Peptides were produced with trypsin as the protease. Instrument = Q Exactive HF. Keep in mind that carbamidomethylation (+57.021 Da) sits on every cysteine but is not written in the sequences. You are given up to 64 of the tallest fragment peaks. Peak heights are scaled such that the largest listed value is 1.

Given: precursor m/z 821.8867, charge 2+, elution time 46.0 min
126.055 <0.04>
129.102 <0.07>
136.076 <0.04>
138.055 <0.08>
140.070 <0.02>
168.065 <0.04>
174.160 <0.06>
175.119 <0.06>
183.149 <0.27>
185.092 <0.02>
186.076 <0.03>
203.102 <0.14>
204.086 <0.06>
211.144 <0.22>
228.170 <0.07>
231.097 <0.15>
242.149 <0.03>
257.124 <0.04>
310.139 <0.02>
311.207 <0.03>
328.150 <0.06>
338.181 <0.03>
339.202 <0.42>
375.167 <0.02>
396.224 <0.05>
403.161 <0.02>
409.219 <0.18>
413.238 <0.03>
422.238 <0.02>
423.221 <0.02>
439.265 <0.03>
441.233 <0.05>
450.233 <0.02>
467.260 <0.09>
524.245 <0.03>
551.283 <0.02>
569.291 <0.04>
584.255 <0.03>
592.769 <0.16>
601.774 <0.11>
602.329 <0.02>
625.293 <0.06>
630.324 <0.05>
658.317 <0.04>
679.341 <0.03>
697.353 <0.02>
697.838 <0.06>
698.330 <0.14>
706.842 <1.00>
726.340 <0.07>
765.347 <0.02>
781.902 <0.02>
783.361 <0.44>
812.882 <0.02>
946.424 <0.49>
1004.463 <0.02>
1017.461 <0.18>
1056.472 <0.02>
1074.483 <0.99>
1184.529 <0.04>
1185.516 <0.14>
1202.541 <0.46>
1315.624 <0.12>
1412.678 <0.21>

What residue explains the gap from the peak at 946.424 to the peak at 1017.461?
The interval measures 71.037 and matches alanine (A), residue mass 71.037.

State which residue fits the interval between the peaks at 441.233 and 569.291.
The gap is 128.058, which matches glutamine (Q), residue mass 128.059.

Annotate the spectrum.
{"immonium Y": 136.076, "y1": 175.119, "internal PL-CO": 183.149, "a2": 203.102, "internal PL": 211.144, "b2": 231.097, "internal LQ": 242.149, "internal QGA": 257.124, "b3-H2O": 310.139, "b3": 328.150, "y2": 338.181, "internal PLQ": 339.202, "internal PLQG": 396.224, "y3": 409.219, "a4": 413.238, "b4-H2O": 423.221, "b4": 441.233, "internal PLQGA": 467.260, "y4": 524.245, "b5-H2O": 551.283, "b5": 569.291, "y11-H2O^2": 592.769, "y11^2": 601.774, "y5": 625.293, "internal PLQGAY": 630.324, "y12^2": 658.317, "b7-H2O": 679.341, "b7": 697.353, "y13-H2O^2": 697.838, "y13-NH3^2": 698.330, "y13^2": 706.842, "y6": 726.340, "y7-H2O": 765.347, "y7": 783.361, "parent-H2O^2": 812.882, "y8": 946.424, "y9": 1017.461, "y10-H2O": 1056.472, "y10": 1074.483, "y11-H2O": 1184.529, "y11-NH3": 1185.516, "y11": 1202.541, "y12": 1315.624, "y13": 1412.678}

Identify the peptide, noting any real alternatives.
TEPLQGAYGTTDAYR, very high, 99%

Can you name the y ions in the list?
y1, y2, y3, y4, y5, y6, y7, y8, y9, y10, y11, y12 and y13.

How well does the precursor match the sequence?
We calculate m/z 821.8890, so the error is -2.8 ppm.

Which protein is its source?
KxYKxGKxW signal peptide domain-containing protein (JH395_08310, A0AAX1K6T1, Lactiplantibacillus plantarum), residues 882 to 896; it is shared, with other genes numbering 5.

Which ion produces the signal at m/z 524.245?
m/z: 524.245 | Ion: y4 | Description: the last 4 residues (DAYR), charge 1+